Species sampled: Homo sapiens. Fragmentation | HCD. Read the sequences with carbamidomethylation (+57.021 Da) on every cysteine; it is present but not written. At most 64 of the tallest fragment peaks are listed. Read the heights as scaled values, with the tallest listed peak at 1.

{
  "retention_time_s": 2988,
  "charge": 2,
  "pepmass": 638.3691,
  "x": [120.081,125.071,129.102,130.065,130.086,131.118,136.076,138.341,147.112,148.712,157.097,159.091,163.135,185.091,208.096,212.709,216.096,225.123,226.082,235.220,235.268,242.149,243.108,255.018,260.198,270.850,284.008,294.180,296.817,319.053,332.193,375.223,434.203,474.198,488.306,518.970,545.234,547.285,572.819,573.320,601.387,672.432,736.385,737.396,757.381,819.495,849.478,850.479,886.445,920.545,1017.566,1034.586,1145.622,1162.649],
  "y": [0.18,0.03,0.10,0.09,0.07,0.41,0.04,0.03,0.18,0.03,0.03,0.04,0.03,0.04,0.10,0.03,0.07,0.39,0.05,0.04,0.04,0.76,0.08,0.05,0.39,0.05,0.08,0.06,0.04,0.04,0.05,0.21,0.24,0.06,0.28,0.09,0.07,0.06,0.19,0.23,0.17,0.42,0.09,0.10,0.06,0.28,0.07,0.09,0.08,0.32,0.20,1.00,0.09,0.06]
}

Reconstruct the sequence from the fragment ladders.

With a charge of 2+, the precursor at m/z 638.3691 amounts to 1274.724 Da as a neutral molecule.

The y series is read from the C-terminus and starts from water plus a proton (19.018):
y1 147.112: +128.094 = K
y2 260.198: +113.086 = L/I
y3 375.223: +115.025 = D
y4 488.306: +113.083 = L/I
y5 601.387: +113.081 = L/I
y6 672.432: +71.045 = A
y7 819.495: +147.063 = F
y8 920.545: +101.050 = T
y9 1034.586: +114.041 = N
y10 1162.649: +128.063 = Q
From the end of the y ladder to the whole peptide (MH+): 113.08 = L/I

Result: IQNTFAILDLK, 1274.723 Da (calculated). The ladders do not distinguish L from I.

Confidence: 0.99
Peak assignments:
  120.081 imm. F
  129.102 y1-H2O
  130.086 y1-NH3
  147.112 y1
  216.096 internal NT
  225.123 b2-NH3
  242.149 b2
  243.108 internal QN
  260.198 y2
  375.223 y3
  434.203 internal NTFA
  488.306 y4
  572.819 y10-H2O(2+)
  573.320 y10-NH3(2+)
  601.387 y5
  672.432 y6
  819.495 y7
  920.545 y8
  1017.566 y9-NH3
  1034.586 y9
  1145.622 y10-NH3
  1162.649 y10